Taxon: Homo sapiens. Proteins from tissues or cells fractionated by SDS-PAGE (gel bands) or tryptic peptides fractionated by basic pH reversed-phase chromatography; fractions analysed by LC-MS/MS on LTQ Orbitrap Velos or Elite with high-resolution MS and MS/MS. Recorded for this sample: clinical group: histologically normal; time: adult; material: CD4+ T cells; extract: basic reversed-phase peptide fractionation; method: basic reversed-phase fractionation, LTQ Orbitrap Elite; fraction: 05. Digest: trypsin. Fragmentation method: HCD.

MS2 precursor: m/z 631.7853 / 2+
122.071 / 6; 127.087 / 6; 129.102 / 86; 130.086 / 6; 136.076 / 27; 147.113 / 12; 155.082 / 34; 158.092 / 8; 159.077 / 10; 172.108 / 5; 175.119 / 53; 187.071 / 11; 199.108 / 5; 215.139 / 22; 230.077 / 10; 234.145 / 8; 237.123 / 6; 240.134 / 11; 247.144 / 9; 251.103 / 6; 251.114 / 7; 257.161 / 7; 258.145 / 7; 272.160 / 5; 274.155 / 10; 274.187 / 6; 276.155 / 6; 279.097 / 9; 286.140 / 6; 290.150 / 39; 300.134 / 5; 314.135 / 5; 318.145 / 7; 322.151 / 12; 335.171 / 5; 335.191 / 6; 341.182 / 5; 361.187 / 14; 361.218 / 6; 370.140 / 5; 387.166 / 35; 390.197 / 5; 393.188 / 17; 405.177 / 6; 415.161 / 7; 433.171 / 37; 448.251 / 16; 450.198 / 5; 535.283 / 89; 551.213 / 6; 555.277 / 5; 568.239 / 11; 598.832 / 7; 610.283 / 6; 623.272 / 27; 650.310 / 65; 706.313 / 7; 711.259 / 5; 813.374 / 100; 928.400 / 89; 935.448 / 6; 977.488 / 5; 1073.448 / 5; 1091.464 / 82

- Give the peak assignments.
  813.374 -> y7; 535.283 -> y5; 928.400 -> y8; 1091.464 -> y9; 650.310 -> y6; 175.119 -> y1; 433.171 -> b3-NH3; 623.272 -> p-NH3^2+; 136.076 -> immonium Y; 448.251 -> y4; 279.097 -> YD internal; 158.092 -> y1-NH3; 257.161 -> y2-NH3; 318.145 -> b2-NH3; 361.218 -> y3; 251.103 -> YD-CO internal; 274.187 -> y2; 1073.448 -> y9-H2O; 172.108 -> b1; 335.171 -> b2; 711.259 -> b5-NH3; 450.198 -> b3

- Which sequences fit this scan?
  [Carbamyl]-KYDYDSSSVR (0.99)

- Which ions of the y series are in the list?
  y1, y2, y3, y4, y5, y6, y7, y8 and y9.